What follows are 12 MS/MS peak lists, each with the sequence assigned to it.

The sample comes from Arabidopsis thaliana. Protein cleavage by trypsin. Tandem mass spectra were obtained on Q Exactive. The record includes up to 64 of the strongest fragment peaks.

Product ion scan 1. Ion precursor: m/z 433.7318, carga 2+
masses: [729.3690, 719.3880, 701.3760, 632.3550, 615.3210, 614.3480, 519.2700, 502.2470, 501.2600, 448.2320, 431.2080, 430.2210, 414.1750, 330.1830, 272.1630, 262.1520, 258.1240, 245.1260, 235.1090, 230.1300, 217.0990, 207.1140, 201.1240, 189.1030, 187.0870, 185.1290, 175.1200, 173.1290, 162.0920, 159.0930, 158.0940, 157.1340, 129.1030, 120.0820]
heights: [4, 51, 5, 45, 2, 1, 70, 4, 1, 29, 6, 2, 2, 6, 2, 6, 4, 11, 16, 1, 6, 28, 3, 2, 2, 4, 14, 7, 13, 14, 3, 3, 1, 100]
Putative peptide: FSIAWSR [high]; FSLAWSR [very low]
Share of listed intensity explained: 94% | Bonds covered: 6 of 6 | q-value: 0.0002 | Measured neutral mass: 865.449 Da
Peak labels for the first candidate: 120.0820 immonium F; 519.2700 y4; 719.3880 y6; 632.3550 y5; 448.2320 y3; 207.1140 a2; 235.1090 b2; 175.1200 y1; 159.0930 immonium W; 245.1260 y2-NH3; 173.1290 SI-CO internal; 262.1520 y2; 330.1830 b3-H2O; 431.2080 y3-NH3; 217.0990 b2-H2O; 701.3760 y6-H2O; 502.2470 y4-NH3; 258.1240 AW internal; 185.1290 IA internal; 158.0940 y1-NH3; 157.1340 IA-CO internal; 201.1240 SI internal; 272.1630 SIA internal; 430.2210 y3-H2O; 230.1300 AW-CO internal; 501.2600 y4-H2O; 614.3480 y5-H2O

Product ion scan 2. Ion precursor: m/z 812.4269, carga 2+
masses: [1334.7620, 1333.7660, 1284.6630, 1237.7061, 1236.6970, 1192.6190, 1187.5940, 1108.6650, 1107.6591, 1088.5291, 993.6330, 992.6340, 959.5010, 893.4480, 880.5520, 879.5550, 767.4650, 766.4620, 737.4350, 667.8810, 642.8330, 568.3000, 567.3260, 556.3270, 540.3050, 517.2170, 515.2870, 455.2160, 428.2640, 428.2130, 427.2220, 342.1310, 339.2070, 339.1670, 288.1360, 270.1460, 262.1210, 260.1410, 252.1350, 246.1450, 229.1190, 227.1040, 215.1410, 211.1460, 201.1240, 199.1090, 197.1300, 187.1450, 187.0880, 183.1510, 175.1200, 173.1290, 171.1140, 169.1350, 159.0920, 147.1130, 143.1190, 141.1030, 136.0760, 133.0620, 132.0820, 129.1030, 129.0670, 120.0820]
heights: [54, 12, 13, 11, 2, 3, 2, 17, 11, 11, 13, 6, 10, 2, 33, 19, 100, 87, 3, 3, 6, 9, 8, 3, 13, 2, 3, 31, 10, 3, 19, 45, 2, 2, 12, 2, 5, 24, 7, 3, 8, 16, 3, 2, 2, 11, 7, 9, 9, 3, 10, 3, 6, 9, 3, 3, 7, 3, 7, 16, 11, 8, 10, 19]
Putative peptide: EPIPVEGLEGLWER [high]
Share of listed intensity explained: 10% | Bonds covered: 6 of 13 | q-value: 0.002 | Measured neutral mass: 1622.839 Da
Peak labels: 227.1040 b2; 1284.6630 y11; 199.1090 a2; 1088.5291 y9; 959.5010 y8; 175.1200 y1; 642.8330 y11^2; 159.0920 immonium W; 1187.5940 y10

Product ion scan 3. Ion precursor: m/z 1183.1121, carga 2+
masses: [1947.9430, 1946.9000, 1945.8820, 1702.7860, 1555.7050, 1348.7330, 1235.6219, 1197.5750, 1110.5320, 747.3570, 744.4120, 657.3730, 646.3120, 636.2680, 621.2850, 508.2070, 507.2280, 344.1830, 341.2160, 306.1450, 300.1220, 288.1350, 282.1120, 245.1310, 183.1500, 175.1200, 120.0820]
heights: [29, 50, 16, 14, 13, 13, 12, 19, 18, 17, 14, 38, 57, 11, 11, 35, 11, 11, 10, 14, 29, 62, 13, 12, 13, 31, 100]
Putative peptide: (pyro)-QPPSDLPDAILGSSFLSPWINK [high]
Share of listed intensity explained: 49% | Bonds covered: 7 of 21 | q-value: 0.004 | Measured neutral mass: 2364.210 Da
Peak labels: 120.0820 immonium F; 288.1350 b3-H2O; 657.3730 y5; 508.2070 b5; 300.1220 PSD internal; 744.4120 y6; 306.1450 b3; 1348.7330 y12; 1235.6219 y11; 621.2850 b6

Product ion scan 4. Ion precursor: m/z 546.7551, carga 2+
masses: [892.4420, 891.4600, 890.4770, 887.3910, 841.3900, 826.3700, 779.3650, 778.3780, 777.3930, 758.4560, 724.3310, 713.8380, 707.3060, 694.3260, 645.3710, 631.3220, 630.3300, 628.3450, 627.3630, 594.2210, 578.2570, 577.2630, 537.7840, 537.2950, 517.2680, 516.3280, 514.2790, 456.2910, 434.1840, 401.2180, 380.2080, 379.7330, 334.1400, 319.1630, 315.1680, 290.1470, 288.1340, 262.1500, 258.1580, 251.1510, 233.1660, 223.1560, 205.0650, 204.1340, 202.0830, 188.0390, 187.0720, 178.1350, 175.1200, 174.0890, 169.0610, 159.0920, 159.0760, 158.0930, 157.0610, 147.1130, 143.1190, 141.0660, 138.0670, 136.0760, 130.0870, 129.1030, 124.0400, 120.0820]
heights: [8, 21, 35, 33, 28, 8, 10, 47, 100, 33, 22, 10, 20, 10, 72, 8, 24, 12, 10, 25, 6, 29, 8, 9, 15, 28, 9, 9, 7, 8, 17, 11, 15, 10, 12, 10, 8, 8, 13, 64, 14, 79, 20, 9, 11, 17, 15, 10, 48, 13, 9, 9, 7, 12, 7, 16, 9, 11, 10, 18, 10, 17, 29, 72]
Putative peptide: NSLAIC(cam)DDGK [high]
Share of listed intensity explained: 11% | Bonds covered: 8 of 9 | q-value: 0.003 | Measured neutral mass: 1091.496 Da
Peak labels: 594.2210 y5; 707.3060 y6; 129.1030 y1-H2O; 147.1130 y1; 174.0890 a2; 315.1680 b3; 202.0830 b2; 319.1630 y3; 130.0870 y1-NH3; 204.1340 y2; 434.1840 y4

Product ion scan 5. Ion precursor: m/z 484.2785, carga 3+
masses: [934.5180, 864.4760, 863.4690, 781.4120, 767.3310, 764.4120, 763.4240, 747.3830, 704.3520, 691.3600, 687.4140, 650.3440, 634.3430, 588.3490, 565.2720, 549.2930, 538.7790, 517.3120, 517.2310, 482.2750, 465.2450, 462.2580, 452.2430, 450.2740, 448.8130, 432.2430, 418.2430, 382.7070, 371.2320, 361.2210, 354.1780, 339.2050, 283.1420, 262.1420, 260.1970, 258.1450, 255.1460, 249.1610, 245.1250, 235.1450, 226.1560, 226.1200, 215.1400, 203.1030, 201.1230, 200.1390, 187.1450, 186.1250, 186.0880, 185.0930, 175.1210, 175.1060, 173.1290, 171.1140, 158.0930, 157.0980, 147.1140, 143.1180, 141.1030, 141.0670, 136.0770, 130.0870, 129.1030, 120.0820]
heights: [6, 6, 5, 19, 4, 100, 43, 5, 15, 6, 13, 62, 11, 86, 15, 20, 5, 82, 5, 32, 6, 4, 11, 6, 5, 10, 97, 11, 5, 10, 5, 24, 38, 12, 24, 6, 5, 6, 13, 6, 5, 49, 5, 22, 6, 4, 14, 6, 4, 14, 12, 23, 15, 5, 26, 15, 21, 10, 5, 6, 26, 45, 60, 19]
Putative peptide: KAPGGAPANVAVGVSR [very high]
Share of listed intensity explained: 56% | Bonds covered: 8 of 15 | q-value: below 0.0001 | From protein: Probable fructokinase-7 (At5g51830, Q9FLH8) | Position in protein: 51-66 | Measured neutral mass: 1449.814 Da
Peak labels: 764.4120 b9; 418.2430 y4; 588.3490 y6; 517.3120 y5; 129.1030 VG-CO internal; 226.1200 APG internal; 283.1420 PAN internal; 482.2750 b6; 158.0930 y1-NH3; 157.0980 VG internal; 687.4140 y7; 245.1250 y2-NH3; 175.1210 y1; 382.7070 b9^2; 432.2430 b10^2; 143.1180 VA-CO internal; 361.2210 y3; 934.5180 b11; 465.2450 b6-NH3; 747.3830 b9-NH3; 863.4690 b10; 354.1780 APAN internal; 171.1140 VA internal; 200.1390 b2; 186.0880 AN internal

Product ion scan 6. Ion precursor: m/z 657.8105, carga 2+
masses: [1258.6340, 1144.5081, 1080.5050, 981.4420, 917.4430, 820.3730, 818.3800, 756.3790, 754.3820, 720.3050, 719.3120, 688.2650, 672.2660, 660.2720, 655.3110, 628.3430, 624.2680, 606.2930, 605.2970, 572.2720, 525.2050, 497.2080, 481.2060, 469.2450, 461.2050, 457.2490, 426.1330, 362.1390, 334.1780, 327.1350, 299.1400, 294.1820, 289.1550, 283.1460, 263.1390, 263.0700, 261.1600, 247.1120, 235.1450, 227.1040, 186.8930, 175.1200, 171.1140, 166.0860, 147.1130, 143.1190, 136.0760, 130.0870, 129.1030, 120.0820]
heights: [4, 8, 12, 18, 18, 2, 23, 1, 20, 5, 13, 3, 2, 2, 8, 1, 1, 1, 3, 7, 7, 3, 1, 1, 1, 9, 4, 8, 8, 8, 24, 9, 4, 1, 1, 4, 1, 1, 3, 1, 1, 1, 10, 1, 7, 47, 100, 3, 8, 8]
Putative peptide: GIYYVM(ox)DYFK [very high]
Share of listed intensity explained: 90% | Bonds covered: 8 of 9 | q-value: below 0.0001 | Measured neutral mass: 1313.606 Da
Peak labels: 136.0760 immonium Y; 143.1190 a2; 299.1400 YY-CO internal; 818.3800 y6; 754.3820 y6-CH4SO; 981.4420 y7; 917.4430 y7-CH4SO; 719.3120 y5; 1080.5050 y8-CH4SO; 171.1140 b2; 294.1820 y2; 457.2490 y3; 334.1780 b3; 655.3110 y5-CH4SO; 129.1030 y1-H2O; 327.1350 YY internal; 120.0820 immonium F; 362.1390 VM(ox)D internal; 1144.5081 y8; 572.2720 y4; 147.1130 y1; 525.2050 YVM(ox)D internal; 263.0700 M(ox)D internal; 426.1330 M(ox)DY internal; 235.1450 YV-CO internal; 130.0870 y1-NH3; 263.1390 YV internal; 247.1120 VM(ox) internal

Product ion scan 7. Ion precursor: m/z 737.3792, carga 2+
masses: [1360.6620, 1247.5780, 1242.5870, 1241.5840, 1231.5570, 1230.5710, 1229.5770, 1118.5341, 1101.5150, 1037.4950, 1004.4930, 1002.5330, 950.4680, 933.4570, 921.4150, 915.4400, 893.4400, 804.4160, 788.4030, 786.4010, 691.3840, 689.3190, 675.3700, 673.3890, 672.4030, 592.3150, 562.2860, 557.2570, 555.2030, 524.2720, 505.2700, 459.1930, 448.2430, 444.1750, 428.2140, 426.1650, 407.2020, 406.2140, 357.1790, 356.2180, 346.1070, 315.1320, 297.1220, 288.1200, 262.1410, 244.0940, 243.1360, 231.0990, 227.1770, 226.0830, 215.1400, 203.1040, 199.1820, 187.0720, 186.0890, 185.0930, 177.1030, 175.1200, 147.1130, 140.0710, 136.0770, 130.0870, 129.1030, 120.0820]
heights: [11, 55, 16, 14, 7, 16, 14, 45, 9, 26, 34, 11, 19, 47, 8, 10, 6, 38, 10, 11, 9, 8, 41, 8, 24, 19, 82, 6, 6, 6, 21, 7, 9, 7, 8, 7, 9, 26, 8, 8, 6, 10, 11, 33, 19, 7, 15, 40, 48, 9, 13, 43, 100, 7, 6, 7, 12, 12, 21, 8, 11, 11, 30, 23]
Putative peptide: ILENAEEIGGSVDK [very high]
Share of listed intensity explained: 64% | Bonds covered: 12 of 13 | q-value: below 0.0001 | Measured neutral mass: 1472.744 Da
Peak labels: 199.1820 a2; 562.2860 y6; 1247.5780 y12; 227.1770 b2; 933.4570 y9; 1118.5341 y11; 675.3700 y7; 804.4160 y8; 1004.4930 y10; 129.1030 y1-H2O; 147.1130 y1; 505.2700 y5; 262.1410 y2; 1230.5710 y12-NH3; 243.1360 LE internal; 1229.5770 y12-H2O; 215.1400 LE-CO internal; 1360.6620 y13; 786.4010 y8-H2O; 297.1220 ENA-H2O internal; 130.0870 y1-NH3; 315.1320 ENA internal; 915.4400 y9-H2O; 448.2430 y4; 1101.5150 y11-NH3; 226.0830 EN-H2O internal; 357.1790 LEN internal; 356.2180 b3; 428.2140 LENA internal; 244.0940 EN internal; 444.1750 ENAE internal; 524.2720 b5-NH3; 186.0890 NA internal

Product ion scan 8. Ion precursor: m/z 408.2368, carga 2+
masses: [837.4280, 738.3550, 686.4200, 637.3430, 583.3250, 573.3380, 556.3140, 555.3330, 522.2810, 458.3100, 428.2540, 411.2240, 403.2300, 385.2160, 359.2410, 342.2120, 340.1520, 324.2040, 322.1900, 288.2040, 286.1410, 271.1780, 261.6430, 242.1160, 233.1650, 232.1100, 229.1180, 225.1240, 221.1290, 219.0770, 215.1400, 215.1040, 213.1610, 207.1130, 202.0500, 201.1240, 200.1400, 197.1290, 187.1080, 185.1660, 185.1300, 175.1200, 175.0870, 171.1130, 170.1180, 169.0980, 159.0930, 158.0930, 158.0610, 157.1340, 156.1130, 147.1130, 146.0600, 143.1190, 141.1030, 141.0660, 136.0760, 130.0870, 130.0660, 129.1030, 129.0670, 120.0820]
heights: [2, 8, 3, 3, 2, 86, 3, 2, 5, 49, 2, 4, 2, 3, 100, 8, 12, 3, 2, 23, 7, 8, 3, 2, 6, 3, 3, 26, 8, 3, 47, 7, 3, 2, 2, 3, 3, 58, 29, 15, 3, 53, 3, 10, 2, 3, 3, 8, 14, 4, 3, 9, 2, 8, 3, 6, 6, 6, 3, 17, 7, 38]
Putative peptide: ELDVALR [very high]
Share of listed intensity explained: 65% | Bonds covered: 6 of 6 | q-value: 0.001 | Measured neutral mass: 814.459 Da
Peak labels: 359.2410 y3; 573.3380 y5; 175.1200 y1; 458.3100 y4; 215.1400 a2; 187.1080 DV-CO internal; 225.1240 b2-H2O; 288.2040 y2; 340.1520 b3-H2O; 171.1130 VA internal; 158.0930 y1-NH3; 143.1190 VA-CO internal; 271.1780 y2-NH3; 342.2120 y3-NH3; 215.1040 DV internal; 286.1410 DVA internal; 157.1340 AL-CO internal; 686.4200 y6; 229.1180 LD internal; 556.3140 y5-NH3; 185.1300 AL internal; 201.1240 LD-CO internal

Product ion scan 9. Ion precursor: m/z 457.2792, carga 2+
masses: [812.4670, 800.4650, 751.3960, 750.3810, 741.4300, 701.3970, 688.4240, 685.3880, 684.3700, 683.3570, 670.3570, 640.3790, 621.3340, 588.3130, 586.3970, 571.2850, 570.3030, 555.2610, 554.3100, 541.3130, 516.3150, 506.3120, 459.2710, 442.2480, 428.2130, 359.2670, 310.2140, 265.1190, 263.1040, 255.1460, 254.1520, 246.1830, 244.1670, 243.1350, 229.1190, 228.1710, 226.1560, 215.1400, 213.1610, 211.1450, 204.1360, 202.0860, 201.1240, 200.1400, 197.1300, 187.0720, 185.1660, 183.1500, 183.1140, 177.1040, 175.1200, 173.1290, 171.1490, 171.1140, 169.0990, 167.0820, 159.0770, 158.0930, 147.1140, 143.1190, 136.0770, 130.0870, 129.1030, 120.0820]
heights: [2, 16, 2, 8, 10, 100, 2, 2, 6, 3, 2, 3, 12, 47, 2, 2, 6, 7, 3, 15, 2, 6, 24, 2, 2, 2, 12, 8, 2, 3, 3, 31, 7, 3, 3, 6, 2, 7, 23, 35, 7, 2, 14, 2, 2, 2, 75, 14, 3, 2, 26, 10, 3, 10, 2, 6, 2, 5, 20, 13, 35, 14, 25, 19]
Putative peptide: LVIENAVR [very high]
Share of listed intensity explained: 49% | Bonds covered: 5 of 7 | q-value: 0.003 | Measured neutral mass: 912.544 Da
Peak labels: 701.3970 y6; 185.1660 a2; 588.3130 y5; 175.1200 y1; 459.2710 y4; 213.1610 b2; 800.4650 y7; 143.1190 AV-CO internal; 171.1140 AV internal; 215.1400 IE-CO internal; 684.3700 y6-NH3; 570.3030 y5-H2O; 158.0930 y1-NH3; 243.1350 IE internal; 442.2480 y4-NH3; 571.2850 y5-NH3; 428.2130 IENA internal

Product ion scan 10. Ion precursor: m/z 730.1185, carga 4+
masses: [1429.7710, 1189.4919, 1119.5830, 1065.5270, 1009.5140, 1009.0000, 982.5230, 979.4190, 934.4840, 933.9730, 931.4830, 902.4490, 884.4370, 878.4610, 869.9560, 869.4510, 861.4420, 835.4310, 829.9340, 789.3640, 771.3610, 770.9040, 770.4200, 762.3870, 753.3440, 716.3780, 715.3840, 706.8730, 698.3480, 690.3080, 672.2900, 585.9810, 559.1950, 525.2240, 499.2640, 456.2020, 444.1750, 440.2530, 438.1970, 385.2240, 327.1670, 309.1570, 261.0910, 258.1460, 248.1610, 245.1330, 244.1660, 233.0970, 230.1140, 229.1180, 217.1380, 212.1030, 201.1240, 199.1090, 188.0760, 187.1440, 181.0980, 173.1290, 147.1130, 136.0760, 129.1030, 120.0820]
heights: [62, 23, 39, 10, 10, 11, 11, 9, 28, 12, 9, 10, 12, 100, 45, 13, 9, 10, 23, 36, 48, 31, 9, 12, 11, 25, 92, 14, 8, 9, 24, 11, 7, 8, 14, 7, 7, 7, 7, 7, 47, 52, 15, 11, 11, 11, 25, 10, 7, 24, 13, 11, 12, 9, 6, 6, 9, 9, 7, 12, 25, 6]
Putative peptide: IDSESGTVIMEPTQPNVHEQLINHTK [high]
Share of listed intensity explained: 74% | Bonds covered: 12 of 25 | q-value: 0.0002 | From protein: Eukaryotic translation initiation factor 3 subunit E (TIF3E1, Q9C5Z3) | Position in protein: 393-418 | Measured neutral mass: 2916.445 Da
Peak labels: 878.4610 y15^2; 715.3840 y12^2; 1429.7710 y12; 309.1570 PTQ-H2O internal; 771.3610 b8-H2O; 327.1670 PTQ internal; 869.9560 y15-NH3^2; 1119.5830 y9; 789.3640 b8; 770.9040 y13-NH3^2; 129.1030 y1-H2O; 672.2900 b7-H2O; 229.1180 b2; 829.9340 y14^2; 261.0910 ME internal; 706.8730 y12-NH3^2; 499.2640 y4; 217.1380 IM-CO internal; 869.4510 y15-H2O^2; 884.4370 b9-H2O; 933.9730 y16-H2O^2; 201.1240 a2; 245.1330 IM internal; 258.1460 GTV internal; 212.1030 PN internal; 585.9810 y15^3; 982.5230 y8; 248.1610 y2; 233.0970 ME-CO internal; 902.4490 b9; 199.1090 PT internal; 181.0980 PT-H2O internal; 230.1140 TQ internal; 147.1130 y1; 385.2240 y3

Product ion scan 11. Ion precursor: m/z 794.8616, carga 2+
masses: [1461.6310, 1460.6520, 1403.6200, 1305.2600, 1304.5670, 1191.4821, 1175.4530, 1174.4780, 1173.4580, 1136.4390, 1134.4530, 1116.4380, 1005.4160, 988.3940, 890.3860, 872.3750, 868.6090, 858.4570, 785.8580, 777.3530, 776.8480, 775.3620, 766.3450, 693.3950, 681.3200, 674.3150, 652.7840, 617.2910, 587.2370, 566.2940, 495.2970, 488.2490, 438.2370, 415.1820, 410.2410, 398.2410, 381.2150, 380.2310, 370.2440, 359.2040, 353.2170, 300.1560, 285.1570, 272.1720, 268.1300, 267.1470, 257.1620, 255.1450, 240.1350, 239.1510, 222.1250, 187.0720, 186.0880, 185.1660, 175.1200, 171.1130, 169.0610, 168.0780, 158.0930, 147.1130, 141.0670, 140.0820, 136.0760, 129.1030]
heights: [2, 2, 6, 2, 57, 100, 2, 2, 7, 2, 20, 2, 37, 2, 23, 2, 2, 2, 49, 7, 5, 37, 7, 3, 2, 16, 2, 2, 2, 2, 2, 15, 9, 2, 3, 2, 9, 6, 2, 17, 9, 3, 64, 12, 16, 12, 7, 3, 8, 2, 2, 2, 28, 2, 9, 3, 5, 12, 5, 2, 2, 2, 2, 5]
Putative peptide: QGVLGEDDTGEESPR [very high]
Share of listed intensity explained: 89% | Bonds covered: 14 of 14 | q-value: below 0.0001 | Measured neutral mass: 1587.709 Da
Peak labels: 1191.4821 y11; 285.1570 b3; 1304.5670 y12; 785.8580 p-H2O^2; 1005.4160 y9; 775.3620 y7; 186.0880 b2; 890.3860 y8; 1134.4530 y10; 359.2040 y3; 268.1300 b3-NH3; 674.3150 y6; 488.2490 y4; 272.1720 y2; 168.0780 b2-H2O; 267.1470 b3-H2O; 438.2370 b5-NH3; 175.1200 y1; 381.2150 b4-NH3; 257.1620 a3; 1173.4580 y11-H2O; 1403.6200 y13; 380.2310 b4-H2O; 158.0930 a2; 169.0610 b2-NH3; 255.1450 y2-NH3; 300.1560 LGE internal; 171.1130 LG internal; 1116.4380 y10-H2O; 617.2910 y5; 187.0720 GE internal; 1460.6520 y14; 398.2410 b4; 681.3200 b7-H2O; 415.1820 LGED internal; 652.7840 y12^2; 370.2440 a4; 872.3750 y8-H2O; 566.2940 b6-H2O; 988.3940 y9-NH3; 587.2370 y11-H2O^2

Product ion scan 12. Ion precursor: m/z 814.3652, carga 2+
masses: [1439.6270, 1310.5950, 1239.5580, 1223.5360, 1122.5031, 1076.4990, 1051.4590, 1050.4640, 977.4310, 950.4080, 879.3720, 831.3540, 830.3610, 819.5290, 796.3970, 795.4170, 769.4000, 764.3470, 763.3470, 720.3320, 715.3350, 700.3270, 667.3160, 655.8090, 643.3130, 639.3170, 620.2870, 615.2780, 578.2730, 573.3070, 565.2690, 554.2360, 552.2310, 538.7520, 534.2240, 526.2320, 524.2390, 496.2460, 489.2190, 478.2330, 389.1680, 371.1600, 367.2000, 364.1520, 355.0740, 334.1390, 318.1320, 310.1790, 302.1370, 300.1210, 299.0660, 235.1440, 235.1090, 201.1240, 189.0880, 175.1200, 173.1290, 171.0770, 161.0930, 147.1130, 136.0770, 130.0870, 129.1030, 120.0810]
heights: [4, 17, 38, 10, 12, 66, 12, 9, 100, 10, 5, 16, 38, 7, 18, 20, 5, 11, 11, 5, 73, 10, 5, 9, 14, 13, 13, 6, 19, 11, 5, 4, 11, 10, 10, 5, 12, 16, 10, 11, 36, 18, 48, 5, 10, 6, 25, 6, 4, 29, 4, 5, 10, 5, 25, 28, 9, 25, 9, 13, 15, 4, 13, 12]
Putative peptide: STEAYVFDHSNMAR [very high]
Share of listed intensity explained: 66% | Bonds covered: 9 of 13 | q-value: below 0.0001 | Measured neutral mass: 1626.716 Da
Peak labels: 977.4310 y8; 715.3350 y6; 1076.4990 y9; 830.3610 y7; 1239.5580 y10; 389.1680 b4; 300.1210 b3-H2O; 175.1200 y1; 171.0770 b2-H2O; 318.1320 b3; 189.0880 b2; 578.2730 y5; 371.1600 b4-H2O; 1310.5950 y11; 136.0770 immonium Y; 620.2870 y10^2; 120.0810 immonium F; 524.2390 a5; 552.2310 b5; 235.1090 AY internal; 538.7520 y9^2; 534.2240 b5-H2O; 489.2190 y8^2; 161.0930 a2; 655.8090 y11^2; 1050.4640 b9; 720.3320 y12^2; 364.1520 EAY internal; 302.1370 TEA internal; 1439.6270 y12